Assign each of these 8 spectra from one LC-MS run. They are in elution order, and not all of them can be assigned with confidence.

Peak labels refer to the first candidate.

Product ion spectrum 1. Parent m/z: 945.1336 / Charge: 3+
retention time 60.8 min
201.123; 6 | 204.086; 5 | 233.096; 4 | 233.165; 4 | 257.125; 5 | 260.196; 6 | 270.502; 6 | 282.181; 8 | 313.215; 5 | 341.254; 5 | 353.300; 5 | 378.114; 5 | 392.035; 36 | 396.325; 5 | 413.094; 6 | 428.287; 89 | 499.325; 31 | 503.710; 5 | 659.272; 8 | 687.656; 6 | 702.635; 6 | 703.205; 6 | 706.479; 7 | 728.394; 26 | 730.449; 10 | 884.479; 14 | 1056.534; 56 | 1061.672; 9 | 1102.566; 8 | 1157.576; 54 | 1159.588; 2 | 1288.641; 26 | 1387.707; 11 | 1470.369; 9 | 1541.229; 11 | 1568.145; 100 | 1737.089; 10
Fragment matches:
  428.287 y4+
  1056.534 y11+
  1157.576 y12+
  499.325 y5+
  1288.641 b11+
  728.394 y7+
  884.479 y9+
  1387.707 b12+
  730.449 b6+
  1102.566 b9+
  282.181 internal PAL
  260.196 y2+
  341.254 b3+
  233.096 internal MT
  1159.588 b10+
Match: KIVEFLQEDGEVSAMTGDGVNDAPALK (prob. 99%)
Elemental formula: C122H197N31O44S
Precursor error: -2.2 ppm
Intensity explained: 57%
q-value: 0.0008

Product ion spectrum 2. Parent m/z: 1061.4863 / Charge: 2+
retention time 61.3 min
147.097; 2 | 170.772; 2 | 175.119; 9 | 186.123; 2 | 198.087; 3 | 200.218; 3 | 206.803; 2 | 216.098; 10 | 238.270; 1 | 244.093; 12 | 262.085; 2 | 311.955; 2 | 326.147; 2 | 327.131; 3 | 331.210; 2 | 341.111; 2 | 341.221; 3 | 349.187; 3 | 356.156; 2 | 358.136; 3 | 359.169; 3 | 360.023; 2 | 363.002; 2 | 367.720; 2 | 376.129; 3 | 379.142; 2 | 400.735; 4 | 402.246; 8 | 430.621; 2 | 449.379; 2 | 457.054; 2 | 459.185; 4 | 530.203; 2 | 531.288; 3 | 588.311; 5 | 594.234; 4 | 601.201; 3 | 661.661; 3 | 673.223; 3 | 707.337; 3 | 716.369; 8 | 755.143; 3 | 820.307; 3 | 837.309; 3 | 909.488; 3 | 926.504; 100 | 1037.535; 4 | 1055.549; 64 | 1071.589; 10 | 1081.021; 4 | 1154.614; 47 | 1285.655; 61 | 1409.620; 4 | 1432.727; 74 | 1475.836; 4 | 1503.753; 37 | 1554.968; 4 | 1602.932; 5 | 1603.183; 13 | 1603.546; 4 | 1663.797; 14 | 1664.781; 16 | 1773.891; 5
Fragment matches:
  926.504 y9+
  1432.727 y13+
  1055.549 y10+
  1285.655 y12+
  1154.614 y11+
  1503.753 y14+
  1663.797 y15+
  244.093 b2+
  216.098 a2+
  175.119 y1+
  402.246 y4+
  716.369 y7+
  588.311 y6+
  1037.535 y10-H2O+
  459.185 b4+
  358.136 b3+
  376.129 internal NTC[+57.0215]
  909.488 y9-NH3+
  531.288 y5+
  673.223 b6-NH3+
  601.201 b5-H2O+
  379.142 internal C[+57.0215]AF
  341.111 b3-NH3+
  331.210 y3+
  262.085 internal TC[+57.0215]
Match: NQ[+0.9840]NTC[+57.0215]AFMVEPIQGEAGVR (prob. 55%) / N[+0.9840]QNTC[+57.0215]AFMVEPIQGEAGVR (prob. 40%)
The peaks do not settle the modification site.

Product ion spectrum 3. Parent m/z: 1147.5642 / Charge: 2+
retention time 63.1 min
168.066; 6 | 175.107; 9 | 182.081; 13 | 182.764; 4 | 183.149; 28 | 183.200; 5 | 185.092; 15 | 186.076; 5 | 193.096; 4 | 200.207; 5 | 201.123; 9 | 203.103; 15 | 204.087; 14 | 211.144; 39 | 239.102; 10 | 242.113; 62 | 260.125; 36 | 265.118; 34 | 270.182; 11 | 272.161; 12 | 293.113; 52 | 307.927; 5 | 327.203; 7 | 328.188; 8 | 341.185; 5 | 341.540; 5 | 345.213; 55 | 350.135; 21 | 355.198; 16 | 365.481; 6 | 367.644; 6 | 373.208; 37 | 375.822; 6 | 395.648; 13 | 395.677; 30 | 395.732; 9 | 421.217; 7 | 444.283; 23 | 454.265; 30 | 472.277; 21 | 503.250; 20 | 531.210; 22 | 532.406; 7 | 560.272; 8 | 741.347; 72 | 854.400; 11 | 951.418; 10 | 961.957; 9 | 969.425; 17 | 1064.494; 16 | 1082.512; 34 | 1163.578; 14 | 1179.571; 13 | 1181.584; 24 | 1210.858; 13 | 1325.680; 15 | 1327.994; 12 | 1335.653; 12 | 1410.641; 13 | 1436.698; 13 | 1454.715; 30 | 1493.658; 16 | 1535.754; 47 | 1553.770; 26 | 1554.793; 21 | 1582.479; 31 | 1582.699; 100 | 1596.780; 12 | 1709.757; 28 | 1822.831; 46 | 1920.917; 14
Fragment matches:
  741.347 y6+
  242.113 b3-H2O+
  345.213 a4+
  293.113 internal YE
  1535.754 b16-H2O+
  1822.831 y17+
  211.144 internal PI
  373.208 b4+
  260.125 b3+
  265.118 internal YE-CO
  454.265 b5-H2O+
  1454.715 b15+
  1709.757 y16+
  183.149 internal PI-CO
  1553.770 b16+
  444.283 a5+
  531.210 y4+
  472.277 b5+
  350.135 y3-H2O+
  503.250 internal PIYE
  355.198 b4-H2O+
  185.092 b2-H2O+
  203.103 b2+
  1179.571 y10+
  182.081 y1+
  1436.698 b15-H2O+
  272.161 internal TGI
  1335.653 y12+
  270.182 internal GIV
  239.102 y2+
  175.107 a2+
  201.123 internal VT
  328.188 internal VLD
  560.272 internal PIYEG
Match: TTGIVLDSGDGVTHTVPIYEGY (prob. 99%)
Elemental formula: C102H156N24O36
Precursor error: +1.1 ppm
Intensity explained: 63%
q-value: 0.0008

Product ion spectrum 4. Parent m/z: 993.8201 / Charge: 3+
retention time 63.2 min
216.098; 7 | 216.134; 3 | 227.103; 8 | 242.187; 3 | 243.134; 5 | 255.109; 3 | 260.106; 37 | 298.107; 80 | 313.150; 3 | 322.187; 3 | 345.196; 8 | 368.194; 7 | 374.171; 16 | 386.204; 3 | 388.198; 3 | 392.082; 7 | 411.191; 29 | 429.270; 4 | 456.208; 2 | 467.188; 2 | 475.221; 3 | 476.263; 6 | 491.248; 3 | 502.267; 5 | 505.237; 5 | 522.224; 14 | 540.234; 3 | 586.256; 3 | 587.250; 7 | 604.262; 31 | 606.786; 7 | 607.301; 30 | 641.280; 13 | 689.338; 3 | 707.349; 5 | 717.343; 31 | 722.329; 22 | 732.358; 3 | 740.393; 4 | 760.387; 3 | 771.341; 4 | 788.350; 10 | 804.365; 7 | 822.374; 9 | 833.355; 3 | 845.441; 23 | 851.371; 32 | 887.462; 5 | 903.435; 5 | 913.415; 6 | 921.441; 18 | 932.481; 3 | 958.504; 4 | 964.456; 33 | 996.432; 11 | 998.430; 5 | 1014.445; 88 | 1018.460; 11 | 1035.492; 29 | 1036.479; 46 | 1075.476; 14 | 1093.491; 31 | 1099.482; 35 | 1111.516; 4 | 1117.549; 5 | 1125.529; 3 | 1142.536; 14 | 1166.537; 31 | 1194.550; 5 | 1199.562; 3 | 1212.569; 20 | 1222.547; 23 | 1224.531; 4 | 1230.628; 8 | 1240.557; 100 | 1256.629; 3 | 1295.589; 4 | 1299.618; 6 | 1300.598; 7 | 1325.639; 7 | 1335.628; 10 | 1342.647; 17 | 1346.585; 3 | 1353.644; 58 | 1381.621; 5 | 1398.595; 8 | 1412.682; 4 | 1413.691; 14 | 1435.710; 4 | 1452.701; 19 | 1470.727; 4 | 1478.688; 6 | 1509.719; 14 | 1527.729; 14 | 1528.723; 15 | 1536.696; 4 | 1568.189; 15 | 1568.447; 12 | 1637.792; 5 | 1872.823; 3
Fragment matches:
  1240.557 b11+
  1014.445 y8+
  298.107 y2+
  1353.644 b12+
  1036.479 b9+
  717.343 internal PEFTEI
  604.262 internal PEFTE
  1093.491 b10+
  411.191 y3+
  1222.547 b11-H2O+
  1212.569 a11+
  1452.701 b13+
  921.441 b8+
  1342.647 y11+
  374.171 internal PEF
  1528.723 y14+ isotope
  1413.691 y12+
  1142.536 y9+
  1075.476 b10-H2O+
  1527.729 y14+
  522.224 y4-H2O+
  641.280 y5+
  996.432 y8-H2O+
  1018.460 b9-H2O+
  1335.628 b12-H2O+
  788.350 y6+
  822.374 b7+
  227.103 internal PE
  216.098 internal GAS
  1325.639 y11-NH3+
  804.365 b7-H2O+
  707.349 b6+
  1637.792 b16+
  502.267 internal KPEF
  243.134 b2+
  903.435 b8-H2O+
  1470.727 y13+
  540.234 y4+
  242.187 internal LK
  475.221 internal PEFT
  491.248 internal FTEI
  689.338 b6-H2O+
  467.188 internal HDVD
Match: ELAQQHDVDGFLVGGASLKPEFTEIC[+47.9847]K (prob. 55%)

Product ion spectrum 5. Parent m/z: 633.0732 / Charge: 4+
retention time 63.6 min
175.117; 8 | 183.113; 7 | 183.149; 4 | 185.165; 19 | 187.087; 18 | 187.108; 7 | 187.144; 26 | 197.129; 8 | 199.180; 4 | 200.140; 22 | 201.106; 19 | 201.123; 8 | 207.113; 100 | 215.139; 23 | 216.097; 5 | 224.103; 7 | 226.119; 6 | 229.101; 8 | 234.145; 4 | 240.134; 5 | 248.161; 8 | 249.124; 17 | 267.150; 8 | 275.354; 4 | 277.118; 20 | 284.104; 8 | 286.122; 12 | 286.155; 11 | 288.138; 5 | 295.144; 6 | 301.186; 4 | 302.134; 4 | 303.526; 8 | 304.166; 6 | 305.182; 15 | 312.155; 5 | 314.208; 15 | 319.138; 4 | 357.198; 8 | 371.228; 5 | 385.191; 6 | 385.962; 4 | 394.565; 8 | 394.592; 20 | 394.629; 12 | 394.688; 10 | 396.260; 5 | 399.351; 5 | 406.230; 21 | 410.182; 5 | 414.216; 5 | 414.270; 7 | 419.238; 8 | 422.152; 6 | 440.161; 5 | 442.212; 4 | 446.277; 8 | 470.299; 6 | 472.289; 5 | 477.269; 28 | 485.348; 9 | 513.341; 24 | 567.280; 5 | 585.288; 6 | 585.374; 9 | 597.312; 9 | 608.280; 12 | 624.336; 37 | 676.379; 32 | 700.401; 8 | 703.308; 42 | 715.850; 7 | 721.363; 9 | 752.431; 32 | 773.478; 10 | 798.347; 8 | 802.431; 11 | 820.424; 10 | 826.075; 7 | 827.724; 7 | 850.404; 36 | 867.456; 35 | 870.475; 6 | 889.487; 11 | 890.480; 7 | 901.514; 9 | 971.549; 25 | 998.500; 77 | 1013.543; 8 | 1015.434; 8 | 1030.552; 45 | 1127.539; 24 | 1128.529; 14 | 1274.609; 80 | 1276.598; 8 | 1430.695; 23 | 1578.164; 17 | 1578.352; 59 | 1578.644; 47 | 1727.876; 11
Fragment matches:
  1274.609 y11+
  998.500 y9+
  624.336 y6+
  867.456 y8+
  752.431 y7+
  477.269 y5+
  513.341 b5+
  1127.539 y10+
  1430.695 y13+
  200.140 b2+
  406.230 y4+
  314.208 internal TIV
  305.182 y3+
  286.122 internal GPM
  485.348 a5+
  248.161 y2+
  183.113 b2-NH3+
  715.850 y13++
  414.270 b4+
  870.475 b8+
  385.191 internal PMGV
  304.166 internal GVF
  288.138 internal MGV
  396.260 b4-H2O+
  301.186 b3+
Match: AKTIVWNGPMGVFEMDKFATGTK at M+1 (prob. 95%)
Elemental formula: C115H178N28O32S2
Intensity explained: 34%
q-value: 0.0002

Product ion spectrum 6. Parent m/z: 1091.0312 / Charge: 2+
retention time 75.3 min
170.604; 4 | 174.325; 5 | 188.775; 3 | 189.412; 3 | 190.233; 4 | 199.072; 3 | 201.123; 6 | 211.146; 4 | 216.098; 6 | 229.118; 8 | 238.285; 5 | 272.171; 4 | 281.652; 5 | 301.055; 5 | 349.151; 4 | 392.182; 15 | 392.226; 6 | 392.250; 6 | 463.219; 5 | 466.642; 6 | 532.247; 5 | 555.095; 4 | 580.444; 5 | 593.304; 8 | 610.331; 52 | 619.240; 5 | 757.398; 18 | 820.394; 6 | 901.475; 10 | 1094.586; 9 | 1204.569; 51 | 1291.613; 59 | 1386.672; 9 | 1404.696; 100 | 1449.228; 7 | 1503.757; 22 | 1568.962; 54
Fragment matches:
  1404.696 y14+
  1291.613 y13+
  610.331 y6+
  1204.569 y12+
  1503.757 y15+
  757.398 y7+
  392.182 b3+
  1386.672 y14-H2O+
  229.118 b2+
  593.304 y6-NH3+
  216.098 internal NT
  201.123 a2+
  463.219 b4+
  349.151 internal YAN
Match: DLYANTVLSGGTTMFPGIAD[-18.0106]R (prob. 35%)

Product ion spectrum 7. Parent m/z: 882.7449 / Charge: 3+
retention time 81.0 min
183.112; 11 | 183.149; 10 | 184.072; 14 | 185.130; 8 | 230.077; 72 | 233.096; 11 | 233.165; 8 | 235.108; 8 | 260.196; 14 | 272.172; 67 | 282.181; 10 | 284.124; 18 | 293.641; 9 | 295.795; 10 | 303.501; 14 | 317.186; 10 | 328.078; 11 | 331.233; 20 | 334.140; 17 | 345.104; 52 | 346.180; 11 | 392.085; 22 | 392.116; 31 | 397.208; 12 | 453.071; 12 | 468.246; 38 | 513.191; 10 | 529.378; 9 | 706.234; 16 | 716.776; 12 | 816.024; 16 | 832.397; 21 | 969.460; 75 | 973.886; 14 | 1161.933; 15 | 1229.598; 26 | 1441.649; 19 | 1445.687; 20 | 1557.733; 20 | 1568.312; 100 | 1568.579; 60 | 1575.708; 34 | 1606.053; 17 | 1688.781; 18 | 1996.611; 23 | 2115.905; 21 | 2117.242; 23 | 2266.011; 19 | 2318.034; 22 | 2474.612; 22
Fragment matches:
  969.460 y8+
  230.077 b2+
  345.104 b3+
  468.246 internal PALAD
  1229.598 y10+
  832.397 y7+
  1445.687 y12+
  331.233 y3+
  284.124 internal DPA
  334.140 internal ADF
  260.196 y2+
  397.208 internal DPAL
  328.078 b3-NH3+
  513.191 b5+
  282.181 internal PAL
Match: NN[+0.9840]DPALADFIESEFLHEQEDAIK (prob. 50%) / N[+0.9840]NDPALADFIESEFLHEQEDAIK (prob. 40%)
The peaks do not settle the modification site.

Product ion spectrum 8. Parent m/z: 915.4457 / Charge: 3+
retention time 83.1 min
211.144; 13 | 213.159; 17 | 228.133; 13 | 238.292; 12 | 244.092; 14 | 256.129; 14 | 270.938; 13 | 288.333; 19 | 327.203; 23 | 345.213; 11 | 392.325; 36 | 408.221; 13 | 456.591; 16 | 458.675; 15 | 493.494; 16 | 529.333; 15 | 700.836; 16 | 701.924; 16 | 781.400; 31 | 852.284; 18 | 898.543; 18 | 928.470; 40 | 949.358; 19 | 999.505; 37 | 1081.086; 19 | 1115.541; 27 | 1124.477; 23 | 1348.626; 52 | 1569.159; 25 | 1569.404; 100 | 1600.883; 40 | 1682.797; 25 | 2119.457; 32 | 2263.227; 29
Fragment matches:
  1348.626 y11+
  928.470 y7+
  999.505 y8+
  781.400 y6+
  327.203 b3+
  213.159 b2+
Match: IVNEVDPGHTGYISFDAFLNFMTR at M+1 (prob. 90%)
Elemental formula: C125H183N31O37S
Intensity explained: 24%
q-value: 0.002
Organism: Schistosoma mansoni

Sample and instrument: Sample: Schistosoma mansoni. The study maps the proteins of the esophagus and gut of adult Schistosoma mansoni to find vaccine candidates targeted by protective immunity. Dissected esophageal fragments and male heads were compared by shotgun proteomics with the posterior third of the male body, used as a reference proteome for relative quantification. The sample: material: esophageal fragment; time: adult, 45 days after mouse infection. Enzymatic digestion was performed using trypsin.